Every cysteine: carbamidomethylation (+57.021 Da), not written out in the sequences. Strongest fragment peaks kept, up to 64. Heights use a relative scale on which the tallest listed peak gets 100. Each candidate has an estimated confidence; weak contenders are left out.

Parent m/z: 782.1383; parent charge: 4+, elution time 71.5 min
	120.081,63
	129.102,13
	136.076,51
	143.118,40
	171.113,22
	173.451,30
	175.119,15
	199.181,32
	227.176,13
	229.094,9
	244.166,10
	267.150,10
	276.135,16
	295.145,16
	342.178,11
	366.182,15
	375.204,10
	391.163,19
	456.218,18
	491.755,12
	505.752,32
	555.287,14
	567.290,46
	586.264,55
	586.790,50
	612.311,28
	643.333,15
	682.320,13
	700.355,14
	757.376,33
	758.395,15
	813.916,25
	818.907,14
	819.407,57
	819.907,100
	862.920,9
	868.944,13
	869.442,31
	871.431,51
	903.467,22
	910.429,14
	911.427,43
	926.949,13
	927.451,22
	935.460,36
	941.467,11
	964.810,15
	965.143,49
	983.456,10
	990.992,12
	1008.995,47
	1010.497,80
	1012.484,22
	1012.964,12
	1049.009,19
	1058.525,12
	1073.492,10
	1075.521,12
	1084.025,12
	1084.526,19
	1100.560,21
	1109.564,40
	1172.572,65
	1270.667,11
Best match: YEGHVPVEVVFQDINNLPGDYKPNPER (very high)
Chemical formula: C141H209N37O44 | Error: -0.4 ppm | Share of listed intensity explained: 57% | Bond coverage: 16 of 26 | Observed mass: 3124.524 Da | Residues the ladder does not order: Y1-V5, P6-E8, G19-D20, Y21-K22, P23-P25
Ion assignments:
120.081,imm. F
136.076,imm. Y
175.119,y1
229.094,int NN
276.135,int FQ
342.178,int INN
375.204,int VFQ
391.163,int FQD
456.218,b8^2
505.752,b9^2
555.287,b10^2
586.264,b5
586.790,y10^2
612.311,y5
643.333,y11^2
700.355,y12^2
757.376,y13^2
813.916,y14^2
862.920,y15-NH3^2
871.431,y15^2
903.467,y7
911.427,b8
926.949,y16-NH3^2
927.451,y16-NH3^2 iso1
935.460,y16^2
941.467,b25^3
1008.995,y17^2
1010.497,b9
1058.525,y18^2
1075.521,y9
1109.564,b10
1172.572,y10

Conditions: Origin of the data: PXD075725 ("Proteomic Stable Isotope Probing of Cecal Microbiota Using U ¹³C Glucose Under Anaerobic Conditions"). Proteomic stable isotope probing was used to identify active members of mouse cecal microbiota that assimilate carbon from glucose. Cecal microbiota were incubated anaerobically in deoxygenated M9 medium with 100% U-13C glucose, and proteins were analysed by metaproteomics to measure 13C incorporation. Sample details: organism: mouse cecal microbiota; treatment: 100% U-13C glucose labelling; medium: deoxygenated M9 medium with 0.3 g/L sodium thioglycolate; setting: anaerobic incubation. Proteins were proteolysed with trypsin. Setup: Orbitrap Fusion Lumos, HCD.